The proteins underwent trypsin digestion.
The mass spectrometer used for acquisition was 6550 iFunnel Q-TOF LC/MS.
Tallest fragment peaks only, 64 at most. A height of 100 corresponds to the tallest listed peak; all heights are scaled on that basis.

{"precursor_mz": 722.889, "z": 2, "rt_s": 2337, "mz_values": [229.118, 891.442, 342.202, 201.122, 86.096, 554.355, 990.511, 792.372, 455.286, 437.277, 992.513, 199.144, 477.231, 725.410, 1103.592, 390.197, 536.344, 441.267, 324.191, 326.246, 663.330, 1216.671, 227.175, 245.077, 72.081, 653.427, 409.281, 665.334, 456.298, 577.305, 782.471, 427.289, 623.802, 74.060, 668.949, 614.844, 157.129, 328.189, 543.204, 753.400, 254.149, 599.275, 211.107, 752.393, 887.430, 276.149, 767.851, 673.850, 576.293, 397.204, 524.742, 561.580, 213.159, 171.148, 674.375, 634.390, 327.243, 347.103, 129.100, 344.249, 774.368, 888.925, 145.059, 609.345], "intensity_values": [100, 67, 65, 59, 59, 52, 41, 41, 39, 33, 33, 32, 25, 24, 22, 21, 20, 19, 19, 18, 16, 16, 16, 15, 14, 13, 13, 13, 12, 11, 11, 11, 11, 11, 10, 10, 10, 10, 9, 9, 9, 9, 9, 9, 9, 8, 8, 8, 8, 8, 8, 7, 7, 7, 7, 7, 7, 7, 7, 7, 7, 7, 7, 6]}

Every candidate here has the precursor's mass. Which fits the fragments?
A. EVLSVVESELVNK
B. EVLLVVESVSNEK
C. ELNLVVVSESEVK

(B)

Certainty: secure, 99%
Peak assignments:
mz,ion
390.197,y(3)
477.231,y(4)
576.293,y(5)
663.330,y(6)
792.372,y(7)
891.442,y(8)
990.511,y(9)
1103.592,y(10)
1216.671,y(11)
229.118,b(2)
342.202,b(3)
455.286,b(4)
554.355,b(5)
653.427,b(6)
782.471,b(7)
774.368,y(7)-H2O
211.107,b(2)-H2O
324.191,b(3)-H2O
437.277,b(4)-H2O
536.344,b(5)-H2O
201.122,a(2)
427.289,a(4)
171.148,int VV-CO
199.144,int VV
213.159,int VL
227.175,int LL
326.246,int VLL
328.189,int VVE
441.267,int LVVE
72.081,imm V
86.096,imm L/I